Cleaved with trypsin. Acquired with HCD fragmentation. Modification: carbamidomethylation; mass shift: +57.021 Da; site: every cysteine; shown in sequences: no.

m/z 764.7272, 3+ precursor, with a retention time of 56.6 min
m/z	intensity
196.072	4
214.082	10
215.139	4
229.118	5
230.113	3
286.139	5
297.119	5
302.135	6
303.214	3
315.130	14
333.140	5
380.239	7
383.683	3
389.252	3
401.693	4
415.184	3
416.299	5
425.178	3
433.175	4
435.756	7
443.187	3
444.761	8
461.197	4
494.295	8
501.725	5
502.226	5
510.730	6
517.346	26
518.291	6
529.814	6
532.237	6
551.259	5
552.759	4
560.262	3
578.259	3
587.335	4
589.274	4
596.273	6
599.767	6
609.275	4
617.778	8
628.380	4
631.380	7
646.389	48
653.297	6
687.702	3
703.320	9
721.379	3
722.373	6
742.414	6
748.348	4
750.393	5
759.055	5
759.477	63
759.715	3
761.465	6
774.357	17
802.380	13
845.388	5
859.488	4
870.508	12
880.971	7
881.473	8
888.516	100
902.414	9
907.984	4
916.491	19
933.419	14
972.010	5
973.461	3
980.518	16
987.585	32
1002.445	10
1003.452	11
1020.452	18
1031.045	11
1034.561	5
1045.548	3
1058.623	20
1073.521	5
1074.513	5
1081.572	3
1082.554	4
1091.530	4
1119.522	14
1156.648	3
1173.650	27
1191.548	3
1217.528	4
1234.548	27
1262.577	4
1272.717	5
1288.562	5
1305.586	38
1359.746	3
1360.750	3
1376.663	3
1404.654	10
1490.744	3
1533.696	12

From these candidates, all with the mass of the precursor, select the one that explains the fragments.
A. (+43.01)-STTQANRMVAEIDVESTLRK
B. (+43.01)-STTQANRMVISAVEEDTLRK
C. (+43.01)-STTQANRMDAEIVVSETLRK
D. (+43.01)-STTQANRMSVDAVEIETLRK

Option D.

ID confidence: 99%
Peak annotations: b2-H2O at 214.082, internal TL at 215.139, internal VE at 229.118, internal TQ at 230.113, internal VDA at 286.139, internal SVD at 302.135, y2 at 303.214, b3-H2O at 315.130, b3 at 333.140, y6^2 at 380.239, b7^2 at 401.693, internal DAVE at 415.184, y3 at 416.299, internal MSVD at 433.175, y7-H2O^2 at 435.756, b4-H2O at 443.187, y7^2 at 444.761, b4 at 461.197, y8^2 at 494.295, b9-H2O^2 at 501.725, b9-H2O^2 M+1 at 502.226, b9^2 at 510.730, y4 at 517.346, y9^2 at 529.814, b5 at 532.237, b10-H2O^2 at 551.259, b10^2 at 560.262, b11^2 at 617.778, y5-H2O at 628.380, y5 at 646.389, b12^2 at 653.297, y18^3 at 687.702, y19^3 at 721.379, precursor-NH3^3 at 759.055, y6 at 759.477, b7 at 802.380, y7-H2O at 870.508, y15^2 at 880.971, y15^2 M+1 at 881.473, y7 at 888.516, y16-NH3^2 at 907.984, y16^2 at 916.491, b8 at 933.419, y17-NH3^2 at 972.010, y17^2 at 980.518, y8 at 987.585, b9-H2O at 1002.445, b9-H2O M+1 at 1003.452, b9 at 1020.452, y18^2 at 1031.045, y9 at 1058.623, y19^2 at 1081.572, a10 at 1091.530, b10 at 1119.522, y10 at 1173.650, b11-NH3 at 1217.528, b11 at 1234.548, y11 at 1272.717, b12-NH3 at 1288.562, b12 at 1305.586, y12 at 1359.746, y12 M+1 at 1360.750, a13 at 1376.663, b13 at 1404.654, b14 at 1533.696